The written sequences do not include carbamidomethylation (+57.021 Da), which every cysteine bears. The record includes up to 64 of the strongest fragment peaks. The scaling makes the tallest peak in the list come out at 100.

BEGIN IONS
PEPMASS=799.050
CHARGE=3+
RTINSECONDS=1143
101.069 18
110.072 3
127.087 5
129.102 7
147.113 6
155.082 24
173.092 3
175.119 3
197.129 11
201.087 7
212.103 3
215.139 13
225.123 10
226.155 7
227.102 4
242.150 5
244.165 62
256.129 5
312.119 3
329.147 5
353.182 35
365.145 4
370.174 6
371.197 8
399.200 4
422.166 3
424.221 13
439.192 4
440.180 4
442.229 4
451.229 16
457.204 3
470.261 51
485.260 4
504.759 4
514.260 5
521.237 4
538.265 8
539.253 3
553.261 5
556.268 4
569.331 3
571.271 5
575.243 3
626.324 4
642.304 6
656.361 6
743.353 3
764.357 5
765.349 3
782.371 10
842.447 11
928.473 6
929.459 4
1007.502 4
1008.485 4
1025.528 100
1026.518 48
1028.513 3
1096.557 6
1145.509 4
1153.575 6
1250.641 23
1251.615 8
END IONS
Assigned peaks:
internal PG-28 127.09
y(1)-18 129.10
y(1) 147.11
internal PG 155.08
internal AT 173.09
internal VP 197.13
internal AE 201.09
internal NP 212.10
a(2) 215.14
b(2)-18 225.12
y(2)-18 226.16
internal PE 227.10
internal LQ 242.15
y(2) 244.17
internal PGT 256.13
internal QAE 329.15
b(3)-18 353.18
internal PGTN 370.17
b(3) 371.20
b(4)-18 424.22
b(4) 442.23
internal PGTNS 457.20
y(4) 470.26
y(10)-17^2 504.76
b(5)-18 553.26
internal PGTNSV 556.27
y(5) 569.33
b(5) 571.27
b(6) 642.30
y(6) 656.36
b(7) 743.35
y(9) 928.47
y(10)-18 1007.50
y(10)-17 1008.49
y(10) 1025.53
y(11) 1096.56
b(11) 1145.51
y(12) 1153.58
y(13) 1250.64
Sequence: ELQAEATSSNNPGAPGTNSVPEPK - 99%
Modifications: none | Elemental formula: C99H159N29O40 | Monoisotopic mass: 2394.1299 Da | Bonds covered: 15 of 23 | Precursor neutral mass: 2394.128 Da

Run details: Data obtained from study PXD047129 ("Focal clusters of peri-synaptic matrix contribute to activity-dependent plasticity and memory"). Derived from Mus musculus. The peptides result from digestion with trypsin. Note that the instrument was Q Exactive HF.